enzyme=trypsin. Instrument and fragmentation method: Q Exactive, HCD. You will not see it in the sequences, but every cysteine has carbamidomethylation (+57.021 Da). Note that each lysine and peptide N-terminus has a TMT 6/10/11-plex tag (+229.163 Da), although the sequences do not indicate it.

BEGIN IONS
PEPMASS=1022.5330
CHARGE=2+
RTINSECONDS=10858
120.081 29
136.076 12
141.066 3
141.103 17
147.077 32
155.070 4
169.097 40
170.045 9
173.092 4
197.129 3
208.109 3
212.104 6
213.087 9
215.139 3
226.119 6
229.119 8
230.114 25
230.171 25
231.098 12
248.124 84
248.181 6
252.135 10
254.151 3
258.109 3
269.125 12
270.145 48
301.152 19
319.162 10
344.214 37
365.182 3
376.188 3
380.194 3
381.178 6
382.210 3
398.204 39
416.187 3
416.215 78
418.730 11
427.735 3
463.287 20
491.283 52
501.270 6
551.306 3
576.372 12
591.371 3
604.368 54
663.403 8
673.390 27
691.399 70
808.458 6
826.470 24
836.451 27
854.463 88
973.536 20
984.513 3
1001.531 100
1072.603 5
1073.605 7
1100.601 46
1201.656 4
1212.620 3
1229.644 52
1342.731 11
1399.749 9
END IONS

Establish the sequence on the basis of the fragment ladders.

The precursor is at m/z 1022.5330, its charge is 2+, and its neutral mass is 2043.051 Da.

From the C-terminus, the y series, with water plus one proton (19.018) as its origin:
y1 147.077: +128.059 = Q
y2 248.124: +101.047 = T
y3 319.162: +71.038 = A
y4 416.215: +97.053 = P
What is left from the last y ion to MH+: 1627.84 = a gap, left open

The b ladder begins at 1.007 (a proton) and is read from the N-terminus:
b1 344.214: +343.207 = N with the terminal +229.16
b2 491.283: +147.069 = F
b3 604.368: +113.085 = L/I
b4 691.399: +87.031 = S
b5 854.463: +163.064 = Y
b6 1001.531: +147.068 = F
b7 1100.601: +99.070 = V
b8 1229.644: +129.043 = E
b9 1342.731: +113.087 = L/I
b10 1399.749: +57.018 = G

Between the cleavages of b 1399.749 and y 416.215, by the precursor mass: 229.10 = a gap consistent with Q + T

Sequence with mass gaps: NFLSYFVELG(229.10 Da)PATQ. Read L as L or I.

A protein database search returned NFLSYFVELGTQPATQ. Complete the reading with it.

229.10 Da is TQ, whose residues add up to 229.106.
Its calculated mass is 2043.052 Da, and the precursor gives 2043.051.

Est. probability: 99%
Fragment annotation: 120.081 is Imm-F | 136.076 is Imm-Y | 141.103 is internal-PA-CO | 147.077 is y(1) | 169.097 is internal-PA | 173.092 is internal-AT | 226.119 is internal-QP | 229.119 is internal-VE | 230.114 is y(2)-H2O | 230.171 is cleaved tag | 231.098 is y(2)-NH3 | 248.124 is y(2) | 252.135 is internal-PAT-H2O | 270.145 is internal-PAT | 301.152 is y(3)-H2O | 319.162 is y(3) | 344.214 is b(1) | 376.188 is internal-FVE | 398.204 is y(4)-H2O | 416.215 is y(4) | 463.287 is a(2) | 491.283 is b(2) | 576.372 is a(3) | 604.368 is b(3) | 663.403 is a(4) | 673.390 is b(4)-H2O | 691.399 is b(4) | 826.470 is a(5) | 836.451 is b(5)-H2O | 854.463 is b(5) | 973.536 is a(6) | 984.513 is b(6)-NH3 | 1001.531 is b(6) | 1072.603 is a(7) | 1073.605 is a(7) isotope | 1100.601 is b(7) | 1201.656 is a(8) | 1212.620 is b(8)-NH3 | 1229.644 is b(8) | 1342.731 is b(9) | 1399.749 is b(10)